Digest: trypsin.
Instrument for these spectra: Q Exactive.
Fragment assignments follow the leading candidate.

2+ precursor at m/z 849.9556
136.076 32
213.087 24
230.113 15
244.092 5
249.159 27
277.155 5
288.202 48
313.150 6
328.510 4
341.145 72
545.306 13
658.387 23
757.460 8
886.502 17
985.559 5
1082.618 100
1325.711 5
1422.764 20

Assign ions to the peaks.
y10: 1082.618
internal PDQ: 341.145
y2: 288.202
imm Y: 136.076
a2: 249.159
internal PD: 213.087
y6: 658.387
y13: 1422.764
y8: 886.502
y5: 545.306
y7: 757.460
b2: 277.155
y12: 1325.711
internal DQ: 244.092
y9: 985.559

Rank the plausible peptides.
#1 LYPDQPVEVLAADLR	very strong

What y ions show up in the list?
y2, y5, y6, y7, y8, y9, y10, y12 and y13.

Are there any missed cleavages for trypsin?
None present.